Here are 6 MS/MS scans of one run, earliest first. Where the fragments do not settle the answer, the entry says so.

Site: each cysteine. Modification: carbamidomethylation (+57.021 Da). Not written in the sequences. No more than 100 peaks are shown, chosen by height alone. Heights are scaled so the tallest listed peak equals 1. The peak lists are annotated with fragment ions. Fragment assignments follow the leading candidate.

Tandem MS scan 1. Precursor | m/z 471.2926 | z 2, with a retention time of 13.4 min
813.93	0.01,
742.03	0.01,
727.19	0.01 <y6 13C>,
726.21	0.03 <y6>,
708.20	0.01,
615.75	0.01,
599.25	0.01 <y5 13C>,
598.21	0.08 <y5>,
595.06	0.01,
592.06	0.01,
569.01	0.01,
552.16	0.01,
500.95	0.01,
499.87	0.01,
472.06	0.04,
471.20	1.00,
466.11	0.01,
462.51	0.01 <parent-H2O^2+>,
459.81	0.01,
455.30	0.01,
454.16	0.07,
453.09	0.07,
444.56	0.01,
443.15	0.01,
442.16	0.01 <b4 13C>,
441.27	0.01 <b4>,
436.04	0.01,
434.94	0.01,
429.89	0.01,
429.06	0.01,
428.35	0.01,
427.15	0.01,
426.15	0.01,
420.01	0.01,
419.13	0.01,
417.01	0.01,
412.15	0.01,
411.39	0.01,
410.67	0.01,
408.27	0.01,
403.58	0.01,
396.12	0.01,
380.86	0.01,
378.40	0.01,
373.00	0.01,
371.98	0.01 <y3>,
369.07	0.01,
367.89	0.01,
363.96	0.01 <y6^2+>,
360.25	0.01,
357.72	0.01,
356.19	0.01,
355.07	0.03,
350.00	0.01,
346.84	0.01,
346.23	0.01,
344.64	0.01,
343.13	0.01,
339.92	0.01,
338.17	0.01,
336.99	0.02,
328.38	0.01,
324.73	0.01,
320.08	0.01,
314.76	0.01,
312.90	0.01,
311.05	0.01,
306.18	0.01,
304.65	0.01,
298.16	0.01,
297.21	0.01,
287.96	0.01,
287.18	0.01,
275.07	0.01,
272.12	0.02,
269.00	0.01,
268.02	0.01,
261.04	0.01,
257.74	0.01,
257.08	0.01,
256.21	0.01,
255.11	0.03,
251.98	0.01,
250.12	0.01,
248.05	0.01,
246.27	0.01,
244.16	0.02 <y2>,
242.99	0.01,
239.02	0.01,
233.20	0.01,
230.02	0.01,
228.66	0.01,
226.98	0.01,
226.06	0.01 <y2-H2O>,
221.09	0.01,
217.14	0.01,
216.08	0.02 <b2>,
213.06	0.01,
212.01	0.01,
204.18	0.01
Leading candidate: SKKPEKPK, near certain, 98%
Precursor error: +0.1 ppm; Intensity explained: 11%; Protein: Putative endonuclease MutS2 (mutSB, P94545)

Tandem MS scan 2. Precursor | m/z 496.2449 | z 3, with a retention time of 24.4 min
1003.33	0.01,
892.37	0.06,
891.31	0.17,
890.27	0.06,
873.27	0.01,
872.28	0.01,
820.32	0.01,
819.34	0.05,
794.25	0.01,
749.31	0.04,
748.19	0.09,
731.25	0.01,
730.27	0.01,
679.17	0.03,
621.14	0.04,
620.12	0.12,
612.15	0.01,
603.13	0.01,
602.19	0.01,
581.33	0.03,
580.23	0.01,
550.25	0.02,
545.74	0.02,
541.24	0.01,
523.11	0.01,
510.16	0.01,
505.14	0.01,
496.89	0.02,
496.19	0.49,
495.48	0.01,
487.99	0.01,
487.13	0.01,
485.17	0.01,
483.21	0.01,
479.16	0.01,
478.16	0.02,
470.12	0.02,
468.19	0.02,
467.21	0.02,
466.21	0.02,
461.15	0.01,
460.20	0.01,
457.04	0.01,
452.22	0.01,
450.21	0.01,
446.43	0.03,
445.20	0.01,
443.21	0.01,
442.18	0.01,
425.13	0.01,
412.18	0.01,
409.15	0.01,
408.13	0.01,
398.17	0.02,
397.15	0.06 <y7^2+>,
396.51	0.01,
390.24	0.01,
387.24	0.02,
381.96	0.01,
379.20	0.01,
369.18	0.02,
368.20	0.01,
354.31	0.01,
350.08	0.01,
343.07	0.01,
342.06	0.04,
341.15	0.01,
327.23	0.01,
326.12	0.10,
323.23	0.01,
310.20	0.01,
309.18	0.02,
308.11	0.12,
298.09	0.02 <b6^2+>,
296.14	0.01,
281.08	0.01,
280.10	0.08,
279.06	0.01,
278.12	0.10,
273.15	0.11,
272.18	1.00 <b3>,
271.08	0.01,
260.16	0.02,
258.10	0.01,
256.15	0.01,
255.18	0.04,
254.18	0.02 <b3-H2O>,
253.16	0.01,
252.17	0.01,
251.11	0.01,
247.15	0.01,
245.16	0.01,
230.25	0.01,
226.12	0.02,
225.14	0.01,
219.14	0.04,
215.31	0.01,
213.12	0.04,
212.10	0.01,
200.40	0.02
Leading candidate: VDGHEGVTAM[Oxidation]IDVK, likely, 65% or another sequence or form, long shot, 35%

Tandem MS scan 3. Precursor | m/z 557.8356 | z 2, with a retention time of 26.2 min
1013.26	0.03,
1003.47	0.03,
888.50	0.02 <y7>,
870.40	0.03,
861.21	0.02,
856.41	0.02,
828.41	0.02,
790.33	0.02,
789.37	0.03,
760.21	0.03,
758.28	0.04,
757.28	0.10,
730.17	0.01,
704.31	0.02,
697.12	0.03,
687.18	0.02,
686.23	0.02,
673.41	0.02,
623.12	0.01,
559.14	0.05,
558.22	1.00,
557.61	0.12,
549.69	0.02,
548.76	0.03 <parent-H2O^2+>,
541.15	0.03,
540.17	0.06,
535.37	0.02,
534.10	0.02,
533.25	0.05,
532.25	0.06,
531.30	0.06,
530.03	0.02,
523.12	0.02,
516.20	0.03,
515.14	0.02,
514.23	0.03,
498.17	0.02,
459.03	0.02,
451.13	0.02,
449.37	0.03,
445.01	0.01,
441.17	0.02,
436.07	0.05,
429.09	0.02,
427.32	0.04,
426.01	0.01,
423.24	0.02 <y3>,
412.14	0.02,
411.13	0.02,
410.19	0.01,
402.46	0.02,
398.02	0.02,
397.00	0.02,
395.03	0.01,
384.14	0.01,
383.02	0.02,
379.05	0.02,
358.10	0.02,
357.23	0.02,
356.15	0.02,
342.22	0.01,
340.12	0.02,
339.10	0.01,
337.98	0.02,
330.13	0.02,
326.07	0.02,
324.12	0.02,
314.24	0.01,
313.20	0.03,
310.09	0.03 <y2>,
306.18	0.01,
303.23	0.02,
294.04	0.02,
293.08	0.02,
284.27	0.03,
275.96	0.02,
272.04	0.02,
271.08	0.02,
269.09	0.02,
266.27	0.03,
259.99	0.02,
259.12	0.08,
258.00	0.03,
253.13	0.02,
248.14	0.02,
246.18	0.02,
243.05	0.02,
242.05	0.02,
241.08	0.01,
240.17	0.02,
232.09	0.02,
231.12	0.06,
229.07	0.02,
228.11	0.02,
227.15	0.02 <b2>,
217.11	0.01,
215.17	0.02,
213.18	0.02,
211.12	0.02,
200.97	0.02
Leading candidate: LIQHTVLYK, very likely, 90%
Precursor error: +1.8 ppm; Intensity explained: 3%; Protein: Cyclic-di-AMP phosphodiesterase GdpP (gdpP, P37484)

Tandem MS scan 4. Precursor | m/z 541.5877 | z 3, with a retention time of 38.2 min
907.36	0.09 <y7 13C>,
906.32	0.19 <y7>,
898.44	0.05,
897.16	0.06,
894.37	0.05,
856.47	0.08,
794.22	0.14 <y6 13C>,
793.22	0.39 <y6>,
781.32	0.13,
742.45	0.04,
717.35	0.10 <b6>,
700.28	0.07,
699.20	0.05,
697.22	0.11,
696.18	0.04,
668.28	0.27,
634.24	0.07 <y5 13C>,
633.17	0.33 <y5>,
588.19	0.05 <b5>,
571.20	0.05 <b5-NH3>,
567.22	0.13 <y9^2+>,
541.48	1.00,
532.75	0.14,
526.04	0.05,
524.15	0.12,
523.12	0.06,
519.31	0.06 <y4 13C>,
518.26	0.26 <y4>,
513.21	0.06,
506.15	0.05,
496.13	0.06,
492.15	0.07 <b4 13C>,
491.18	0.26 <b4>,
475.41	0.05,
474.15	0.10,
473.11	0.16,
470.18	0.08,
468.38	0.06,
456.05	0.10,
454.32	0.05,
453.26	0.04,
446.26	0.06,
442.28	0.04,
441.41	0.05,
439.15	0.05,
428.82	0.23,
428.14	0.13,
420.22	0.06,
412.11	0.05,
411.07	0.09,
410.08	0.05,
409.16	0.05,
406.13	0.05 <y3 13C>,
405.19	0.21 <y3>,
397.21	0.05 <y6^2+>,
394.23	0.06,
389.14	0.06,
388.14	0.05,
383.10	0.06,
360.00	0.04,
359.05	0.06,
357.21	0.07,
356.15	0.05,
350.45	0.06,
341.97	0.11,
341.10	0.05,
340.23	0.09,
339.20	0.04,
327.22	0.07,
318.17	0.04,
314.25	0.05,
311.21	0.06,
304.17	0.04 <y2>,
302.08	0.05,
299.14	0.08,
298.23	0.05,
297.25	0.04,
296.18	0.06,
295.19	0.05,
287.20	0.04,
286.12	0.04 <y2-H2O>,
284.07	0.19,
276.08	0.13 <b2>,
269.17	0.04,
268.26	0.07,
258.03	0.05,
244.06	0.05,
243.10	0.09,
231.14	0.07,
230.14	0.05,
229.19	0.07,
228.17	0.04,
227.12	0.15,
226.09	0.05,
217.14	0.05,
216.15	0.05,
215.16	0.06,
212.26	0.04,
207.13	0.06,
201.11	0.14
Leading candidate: QFTNPELCDITER, near certain, 99%
Precursor error: +0.4 ppm; Intensity explained: 29%; Protein: Methylthioribose kinase (mtnK, O31663)

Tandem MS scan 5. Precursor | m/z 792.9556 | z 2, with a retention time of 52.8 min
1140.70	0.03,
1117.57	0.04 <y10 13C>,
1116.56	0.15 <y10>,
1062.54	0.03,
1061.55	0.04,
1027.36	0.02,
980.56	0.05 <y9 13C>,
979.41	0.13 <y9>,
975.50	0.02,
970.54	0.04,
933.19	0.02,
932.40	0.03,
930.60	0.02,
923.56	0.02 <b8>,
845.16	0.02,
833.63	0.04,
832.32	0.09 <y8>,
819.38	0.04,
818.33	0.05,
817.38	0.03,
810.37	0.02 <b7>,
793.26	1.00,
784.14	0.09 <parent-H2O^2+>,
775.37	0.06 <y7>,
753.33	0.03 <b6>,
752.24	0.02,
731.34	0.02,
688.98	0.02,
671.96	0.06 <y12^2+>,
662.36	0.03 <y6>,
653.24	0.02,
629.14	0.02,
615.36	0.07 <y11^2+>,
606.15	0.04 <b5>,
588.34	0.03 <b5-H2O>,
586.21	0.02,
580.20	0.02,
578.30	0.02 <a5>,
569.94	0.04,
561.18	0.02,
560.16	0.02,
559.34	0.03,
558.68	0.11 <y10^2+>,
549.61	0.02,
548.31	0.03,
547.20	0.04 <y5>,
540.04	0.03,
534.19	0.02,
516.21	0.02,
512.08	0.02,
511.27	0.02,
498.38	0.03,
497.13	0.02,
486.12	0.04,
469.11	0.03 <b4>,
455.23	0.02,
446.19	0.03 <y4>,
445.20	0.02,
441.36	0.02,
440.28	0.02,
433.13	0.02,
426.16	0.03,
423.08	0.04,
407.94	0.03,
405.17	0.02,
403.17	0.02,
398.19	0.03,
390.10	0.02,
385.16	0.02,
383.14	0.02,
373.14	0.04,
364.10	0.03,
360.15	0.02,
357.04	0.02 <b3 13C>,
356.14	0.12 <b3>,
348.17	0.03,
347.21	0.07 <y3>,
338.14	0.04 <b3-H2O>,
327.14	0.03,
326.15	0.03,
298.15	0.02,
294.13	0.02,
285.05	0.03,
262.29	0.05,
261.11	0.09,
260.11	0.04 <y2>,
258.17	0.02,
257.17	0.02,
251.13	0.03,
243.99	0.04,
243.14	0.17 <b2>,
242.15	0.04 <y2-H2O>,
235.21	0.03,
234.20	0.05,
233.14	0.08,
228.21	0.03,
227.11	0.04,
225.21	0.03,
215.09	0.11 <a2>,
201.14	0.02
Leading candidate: EILIHFGIDTVSLK, near certain, 99%
Precursor error: +2.7 ppm; Intensity explained: 37%; Protein: PTS system glucose-specific EIICBA component (ptsG, P20166)

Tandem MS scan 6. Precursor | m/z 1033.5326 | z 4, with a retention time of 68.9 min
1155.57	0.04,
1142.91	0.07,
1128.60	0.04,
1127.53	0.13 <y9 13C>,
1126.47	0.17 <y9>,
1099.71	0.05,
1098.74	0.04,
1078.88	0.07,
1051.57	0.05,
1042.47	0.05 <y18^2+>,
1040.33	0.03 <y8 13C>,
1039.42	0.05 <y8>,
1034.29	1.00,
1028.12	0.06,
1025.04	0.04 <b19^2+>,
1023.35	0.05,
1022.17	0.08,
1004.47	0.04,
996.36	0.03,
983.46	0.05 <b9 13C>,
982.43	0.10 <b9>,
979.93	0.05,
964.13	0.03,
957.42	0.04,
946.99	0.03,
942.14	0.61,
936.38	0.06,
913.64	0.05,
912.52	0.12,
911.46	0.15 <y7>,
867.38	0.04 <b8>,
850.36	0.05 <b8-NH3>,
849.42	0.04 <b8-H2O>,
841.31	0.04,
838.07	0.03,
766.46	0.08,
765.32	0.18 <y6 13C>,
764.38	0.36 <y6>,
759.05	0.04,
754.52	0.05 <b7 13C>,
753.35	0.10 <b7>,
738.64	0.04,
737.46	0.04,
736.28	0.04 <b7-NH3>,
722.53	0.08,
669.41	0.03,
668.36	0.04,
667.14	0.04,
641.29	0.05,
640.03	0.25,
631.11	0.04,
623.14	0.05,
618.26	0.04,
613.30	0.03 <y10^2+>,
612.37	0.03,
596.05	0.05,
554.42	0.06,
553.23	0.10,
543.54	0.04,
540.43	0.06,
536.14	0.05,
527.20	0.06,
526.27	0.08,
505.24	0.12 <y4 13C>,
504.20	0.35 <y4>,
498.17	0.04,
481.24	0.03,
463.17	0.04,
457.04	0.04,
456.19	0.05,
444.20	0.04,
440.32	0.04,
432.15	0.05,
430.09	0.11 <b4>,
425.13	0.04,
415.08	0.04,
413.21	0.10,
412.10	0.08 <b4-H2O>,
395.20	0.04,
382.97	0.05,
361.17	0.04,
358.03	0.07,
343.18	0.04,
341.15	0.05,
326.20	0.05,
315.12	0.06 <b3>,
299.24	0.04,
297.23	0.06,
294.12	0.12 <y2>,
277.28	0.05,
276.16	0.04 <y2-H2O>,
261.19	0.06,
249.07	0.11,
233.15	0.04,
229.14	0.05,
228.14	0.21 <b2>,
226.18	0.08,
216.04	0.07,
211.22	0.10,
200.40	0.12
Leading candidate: NLSDPILNDPQALANMDILGTHLYGTQVSQFPYPLFK, near certain, 99%
Precursor error: +4.6 ppm; Intensity explained: 33%; Protein: Glucuronoxylanase XynC (xynC, Q45070)

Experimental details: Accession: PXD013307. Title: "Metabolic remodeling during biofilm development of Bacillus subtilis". Source species: Bacillus subtilis subsp. subtilis NCIB 3610 = ATCC 6051 = DSM 10. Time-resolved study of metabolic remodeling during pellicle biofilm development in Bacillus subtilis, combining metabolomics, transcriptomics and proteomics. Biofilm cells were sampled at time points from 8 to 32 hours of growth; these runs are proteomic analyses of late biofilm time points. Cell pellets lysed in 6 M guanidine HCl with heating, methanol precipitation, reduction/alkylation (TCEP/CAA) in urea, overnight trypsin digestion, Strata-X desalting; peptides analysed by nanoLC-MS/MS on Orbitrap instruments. Conditions of this sample: strain: NCIB 3610; material: pellicle biofilm cells; time: 28 h. The proteins were cleaved with trypsin. Acquired with HCD fragmentation. Fragment masses are of low resolution, good to about 0.5 m/z.